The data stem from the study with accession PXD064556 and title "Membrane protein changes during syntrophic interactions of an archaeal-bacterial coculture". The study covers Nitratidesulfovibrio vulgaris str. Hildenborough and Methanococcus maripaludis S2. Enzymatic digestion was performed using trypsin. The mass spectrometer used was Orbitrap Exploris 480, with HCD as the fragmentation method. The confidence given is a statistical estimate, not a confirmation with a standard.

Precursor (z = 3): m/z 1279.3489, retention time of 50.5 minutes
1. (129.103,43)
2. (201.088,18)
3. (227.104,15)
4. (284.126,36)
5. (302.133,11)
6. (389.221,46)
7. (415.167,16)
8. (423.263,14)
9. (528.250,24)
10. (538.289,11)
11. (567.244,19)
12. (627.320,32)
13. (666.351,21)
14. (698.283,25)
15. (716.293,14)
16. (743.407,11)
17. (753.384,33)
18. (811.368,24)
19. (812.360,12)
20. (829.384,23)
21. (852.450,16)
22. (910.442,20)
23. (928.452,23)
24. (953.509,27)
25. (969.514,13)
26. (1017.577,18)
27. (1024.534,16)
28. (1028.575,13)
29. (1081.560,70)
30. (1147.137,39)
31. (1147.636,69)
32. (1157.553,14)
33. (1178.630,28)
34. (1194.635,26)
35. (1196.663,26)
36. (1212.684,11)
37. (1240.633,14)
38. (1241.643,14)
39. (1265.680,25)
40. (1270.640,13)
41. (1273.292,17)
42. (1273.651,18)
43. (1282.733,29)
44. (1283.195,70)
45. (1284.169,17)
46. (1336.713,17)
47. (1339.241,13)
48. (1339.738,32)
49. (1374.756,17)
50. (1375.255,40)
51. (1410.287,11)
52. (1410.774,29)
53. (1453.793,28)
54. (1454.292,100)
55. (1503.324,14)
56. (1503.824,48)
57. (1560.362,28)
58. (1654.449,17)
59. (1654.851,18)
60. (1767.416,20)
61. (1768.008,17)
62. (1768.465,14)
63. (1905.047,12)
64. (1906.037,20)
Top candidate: DATPEGM(ox)LVSAAIGDVPYKPGTVTLAALGATVSGADYIK - 0.90
Precursor error: +16.9 ppm | Matched intensity: 50% | Backbone bonds with an ion: 19 of 38 | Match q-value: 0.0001 | From protein: (5-formylfuran-3-yl)methyl phosphate synthase (mfnB, A0A7J9NJX6) | Species: Methanococcus maripaludis | Neutral mass: 3835.025 Da | Order not fixed by the main ion series: D1-L8, I13-D15, P17-K19, P20-L25, G34-A35, Y37-K39
Interpreted peaks: [(1081.560, "y11"), (1147.636, "y23++ iso1"), (1503.824, "y31++ iso1"), (389.221, "internal-PYK"), (129.103, "y1-H2O"), (1375.255, "y28++ iso1"), (1147.137, "y23++"), (284.126, "internal-PEG"), (753.384, "y7"), (1339.738, "y27++ iso1"), (1453.793, "y30++"), (953.509, "y9"), (1196.663, "y24++"), (1194.635, "y12"), (1265.680, "y13"), (666.351, "y6"), (1906.037, "y20 iso1"), (1273.651, "p-NH3+++"), (1336.713, "y14"), (1374.756, "y28++"), (1024.534, "y10"), (852.450, "y8"), (423.263, "y3"), (1503.324, "y31++"), (1241.643, "b25-H2O++"), (1339.241, "y27++"), (1905.047, "y20"), (538.289, "y4"), (1410.287, "y29++")]